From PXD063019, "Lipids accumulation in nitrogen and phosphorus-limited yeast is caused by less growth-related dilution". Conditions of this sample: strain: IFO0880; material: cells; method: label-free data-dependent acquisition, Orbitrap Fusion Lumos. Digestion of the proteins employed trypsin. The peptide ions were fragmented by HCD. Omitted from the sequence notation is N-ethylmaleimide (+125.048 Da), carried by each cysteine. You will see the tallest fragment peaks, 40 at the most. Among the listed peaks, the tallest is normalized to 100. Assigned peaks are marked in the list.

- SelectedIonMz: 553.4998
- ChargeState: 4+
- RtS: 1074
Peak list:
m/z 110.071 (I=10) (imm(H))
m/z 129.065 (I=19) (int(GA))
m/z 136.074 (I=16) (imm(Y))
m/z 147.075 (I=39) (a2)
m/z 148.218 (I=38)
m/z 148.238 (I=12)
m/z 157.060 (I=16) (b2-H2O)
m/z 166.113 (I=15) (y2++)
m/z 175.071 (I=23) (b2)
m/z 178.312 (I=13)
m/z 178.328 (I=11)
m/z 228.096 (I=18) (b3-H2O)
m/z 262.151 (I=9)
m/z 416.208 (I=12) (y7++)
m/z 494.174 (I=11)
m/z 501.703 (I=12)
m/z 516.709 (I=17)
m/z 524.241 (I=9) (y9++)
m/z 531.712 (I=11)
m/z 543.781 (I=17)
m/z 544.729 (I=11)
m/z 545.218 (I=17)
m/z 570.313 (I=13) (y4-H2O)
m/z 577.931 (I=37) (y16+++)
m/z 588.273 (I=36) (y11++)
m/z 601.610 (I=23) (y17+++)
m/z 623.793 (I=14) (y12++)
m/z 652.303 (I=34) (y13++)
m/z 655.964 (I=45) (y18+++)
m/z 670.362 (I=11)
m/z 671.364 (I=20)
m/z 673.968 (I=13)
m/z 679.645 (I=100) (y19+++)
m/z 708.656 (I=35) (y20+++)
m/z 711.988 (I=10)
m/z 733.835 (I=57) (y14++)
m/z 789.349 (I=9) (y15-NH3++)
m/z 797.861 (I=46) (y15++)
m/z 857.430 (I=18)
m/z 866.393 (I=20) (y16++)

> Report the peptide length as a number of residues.
Its length is 21 residues.

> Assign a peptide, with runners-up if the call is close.
SSAYAHQYGAAGSEGGEQERR (99%)

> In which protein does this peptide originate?
phosphoglucomutase (alpha-D-glucose-1,6-bisphosphate-dependent) (FGENESH: predicted gene_11.240, A0A0K3CLR6, Rhodotorula toruloides), residues 1120 to 1140; the same sequence is also encoded elsewhere (other genes: 3).

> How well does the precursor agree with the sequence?
theoretical_mz=553.5007; error=-1.6 ppm.